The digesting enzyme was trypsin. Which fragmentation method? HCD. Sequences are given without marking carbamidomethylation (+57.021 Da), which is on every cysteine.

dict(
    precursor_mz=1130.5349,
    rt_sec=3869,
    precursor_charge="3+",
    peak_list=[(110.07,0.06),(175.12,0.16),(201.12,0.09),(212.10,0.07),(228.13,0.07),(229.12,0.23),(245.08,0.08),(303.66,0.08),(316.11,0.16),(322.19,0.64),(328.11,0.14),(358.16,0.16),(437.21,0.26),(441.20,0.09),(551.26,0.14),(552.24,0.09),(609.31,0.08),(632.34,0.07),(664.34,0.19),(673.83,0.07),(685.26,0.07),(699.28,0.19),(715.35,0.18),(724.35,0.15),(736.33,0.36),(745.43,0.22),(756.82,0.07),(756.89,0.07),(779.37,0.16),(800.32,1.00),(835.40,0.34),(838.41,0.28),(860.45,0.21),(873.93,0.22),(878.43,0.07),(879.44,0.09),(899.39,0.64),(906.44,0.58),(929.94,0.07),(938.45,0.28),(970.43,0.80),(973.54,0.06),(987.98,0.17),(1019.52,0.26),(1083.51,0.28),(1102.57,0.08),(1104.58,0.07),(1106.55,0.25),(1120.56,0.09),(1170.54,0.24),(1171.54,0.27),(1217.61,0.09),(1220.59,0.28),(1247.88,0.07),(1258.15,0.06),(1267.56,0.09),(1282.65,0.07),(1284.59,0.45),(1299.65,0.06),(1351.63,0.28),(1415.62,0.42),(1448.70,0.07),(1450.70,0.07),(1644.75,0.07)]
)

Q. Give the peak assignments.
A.
mz,ion
175.12,y1 +R
322.19,y2 +F
437.21,y3 +D
552.24,y4 +D
699.28,y5 +M[+15.9949]
800.32,y6 +T
899.39,y7 +V
970.43,y8 +A
1083.51,y9 +L
1170.54,y10 +S
1284.59,y11 +N
1415.62,y12 +M
632.34,b5
745.43,b6 +I
860.45,b7 +D
973.54,b8 +L
1102.57,b9 +E
1217.61,b10 +D
609.31,b10++
673.83,b11++ +E
724.35,b12++ +T
838.41,b14++ +ID
873.93,b15++ +A
938.45,b16++ +E
987.98,b17++ +V
736.33,y6-CH4SO
835.40,y7-CH4SO
441.20,y7-H2O++
906.44,y8-CH4SO
1106.55,y10-CH4SO
1220.59,y11-CH4SO
1267.56,y11-NH3
1351.63,y12-CH4SO
1450.70,y13-CH4SO
1282.65,b11-CH4SO
715.35,b12-H2O++
929.94,b16-NH3++
201.12,int. SL
229.12,int. DL
245.08,int. ED
316.11,int. DAE
358.16,int. DLE
1171.54,y10 13C

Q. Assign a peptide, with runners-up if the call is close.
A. KKM[+15.9949]DLIDLEDETIDAEVMNSLAVTM[+15.9949]DDFR
Probability correct: 99%

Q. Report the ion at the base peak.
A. m/z: 800.32 | Ion: y6 | Description: the last 6 residues (TMDDFR), charge 1+

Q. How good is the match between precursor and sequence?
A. The theoretical value, m/z 1130.5314, yields a relative error of +3.1 ppm.

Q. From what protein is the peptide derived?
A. Transitional endoplasmic reticulum ATPase (vcp, Q7ZU99, Danio rerio), residues 425 to 453; it is shared, with other genes numbering 1.

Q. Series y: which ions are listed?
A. y1, y2, y3, y4, y5, y6, y7, y8, y9, y10, y11 and y12.